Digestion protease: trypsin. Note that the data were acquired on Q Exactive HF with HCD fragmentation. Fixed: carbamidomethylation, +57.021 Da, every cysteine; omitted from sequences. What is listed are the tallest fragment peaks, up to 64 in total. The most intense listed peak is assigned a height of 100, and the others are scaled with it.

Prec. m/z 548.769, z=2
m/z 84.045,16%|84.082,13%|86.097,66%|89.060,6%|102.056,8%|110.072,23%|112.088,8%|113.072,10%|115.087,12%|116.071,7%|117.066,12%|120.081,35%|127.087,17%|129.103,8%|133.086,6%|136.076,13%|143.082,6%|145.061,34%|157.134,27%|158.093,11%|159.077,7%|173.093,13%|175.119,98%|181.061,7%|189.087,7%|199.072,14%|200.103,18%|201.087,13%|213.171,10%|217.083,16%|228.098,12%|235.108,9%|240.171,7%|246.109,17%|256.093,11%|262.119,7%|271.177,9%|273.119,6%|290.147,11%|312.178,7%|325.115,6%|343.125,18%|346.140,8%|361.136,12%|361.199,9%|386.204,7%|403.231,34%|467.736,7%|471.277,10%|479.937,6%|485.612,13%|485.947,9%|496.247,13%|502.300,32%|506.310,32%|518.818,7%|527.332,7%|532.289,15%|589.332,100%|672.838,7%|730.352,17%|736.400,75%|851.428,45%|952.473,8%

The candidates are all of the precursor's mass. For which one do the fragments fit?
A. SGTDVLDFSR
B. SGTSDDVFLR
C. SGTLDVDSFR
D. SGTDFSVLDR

Answer: D
Matched b and y ion counts: 7 for A, 5 for B, 5 for C and 11 for D.

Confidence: 99%
Annotation:
imm(L/I) 86.10
imm(R-NH3) 112.09
a2 117.07
imm(F) 120.08
b2 145.06
y1-NH3 158.09
internal-GT 159.08
y1 175.12
internal-TD-CO 189.09
internal-TD-H2O 199.07
internal-TD 217.08
b3-H2O 228.10
internal-FS 235.11
b3 246.11
y2-NH3 273.12
y2 290.15
b4-H2O 343.13
b4 361.14
y3-NH3 386.20
y3 403.23
y8-H2O++ 467.74
y9-H2O++ 496.25
y4 502.30
y5 589.33
y6 736.40
y7 851.43
y8 952.47